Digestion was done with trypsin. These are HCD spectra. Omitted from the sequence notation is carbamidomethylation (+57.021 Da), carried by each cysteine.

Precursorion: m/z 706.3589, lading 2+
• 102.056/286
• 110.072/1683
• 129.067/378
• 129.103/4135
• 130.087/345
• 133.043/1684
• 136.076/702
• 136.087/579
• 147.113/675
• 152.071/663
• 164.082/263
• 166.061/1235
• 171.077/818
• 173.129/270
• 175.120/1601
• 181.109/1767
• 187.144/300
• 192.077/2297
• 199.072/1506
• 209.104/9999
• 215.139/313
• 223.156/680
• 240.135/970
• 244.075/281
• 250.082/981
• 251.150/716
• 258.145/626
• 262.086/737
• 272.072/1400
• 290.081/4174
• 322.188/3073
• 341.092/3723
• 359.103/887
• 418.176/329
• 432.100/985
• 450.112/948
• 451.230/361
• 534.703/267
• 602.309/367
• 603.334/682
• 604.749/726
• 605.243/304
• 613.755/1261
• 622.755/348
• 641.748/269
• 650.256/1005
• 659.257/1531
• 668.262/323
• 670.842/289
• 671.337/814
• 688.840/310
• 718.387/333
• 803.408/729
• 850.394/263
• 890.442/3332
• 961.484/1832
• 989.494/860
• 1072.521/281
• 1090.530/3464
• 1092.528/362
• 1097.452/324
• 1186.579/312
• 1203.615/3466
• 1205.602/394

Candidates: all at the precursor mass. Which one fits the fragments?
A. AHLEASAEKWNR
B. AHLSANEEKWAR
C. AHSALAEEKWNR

Option A. Match counts for b and y ions: 12 for A, 7 for B and 6 for C.

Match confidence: firm, 99%
Peak labels: imm E (102.06), imm H (110.07), y1 (175.12), a2 (181.11), b2 (209.10), internal HL-CO (223.16), internal EK-H2O (240.14), internal HL (251.15), internal EK (258.15), b3 (322.19), b4 (451.23), y10 2+ (602.31), y4 (603.33), y11 2+ (670.84), y6 (803.41), y7 (890.44), y8 (961.48), y9-H2O (1072.52), y9 (1090.53), y10-NH3 (1186.58), y10 (1203.62)